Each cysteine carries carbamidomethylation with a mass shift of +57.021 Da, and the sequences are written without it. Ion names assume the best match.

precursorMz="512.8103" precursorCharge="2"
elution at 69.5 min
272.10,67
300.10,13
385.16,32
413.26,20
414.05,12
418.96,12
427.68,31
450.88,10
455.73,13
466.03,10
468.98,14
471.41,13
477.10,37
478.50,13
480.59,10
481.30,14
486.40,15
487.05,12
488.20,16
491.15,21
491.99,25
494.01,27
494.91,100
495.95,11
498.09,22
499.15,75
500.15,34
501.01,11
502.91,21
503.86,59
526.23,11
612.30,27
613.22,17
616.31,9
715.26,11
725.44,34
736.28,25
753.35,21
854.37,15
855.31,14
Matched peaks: 499.15 [y4], 272.10 [a3], 503.86 [prec-H2O²⁺], 500.15 [y4 isotope], 725.44 [y6], 427.68 [y7²⁺], 612.30 [y5], 413.26 [b4], 854.37 [y7], 300.10 [b3], 526.23 [b5]
Sequences that fit:
1. GLEIIPNLR (near certain)
Modified residues: none
Calculated mass: 1023.6077 Da
Error: -1.6 ppm
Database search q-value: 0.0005
Protein: Uncharacterized protein (PMACD_LOCUS15036, A0A821XHV9)
Measured neutral mass: 1023.606 Da

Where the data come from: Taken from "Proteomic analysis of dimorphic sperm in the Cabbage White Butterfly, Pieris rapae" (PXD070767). Biological source: Pieris rapae rapae. The study characterizes the sperm proteome of the Cabbage White butterfly, comparing fertilizing eupyrene sperm with anucleate apyrene sperm. Sperm morphs were separated by panning from wild-caught adult males, pooled three males per biological replicate (six per morph), and analyzed label-free with technical replicates. Sperm from ejaculatory duct separated by panning in PBS with protease inhibitor, pelleted; tryptic peptides on 50 cm PepMap C18, 240 min gradient, Orbitrap Fusion Lumos DDA positive mode, CID MS2; label-free quantification in Proteome Discoverer 2.4. Sample conditions: health: wild-caught adult male. Digestion: trypsin. MS/MS on Orbitrap Fusion Lumos, fragmentation by CID. Fragments were measured at unit resolution, so match them within 0.5 m/z.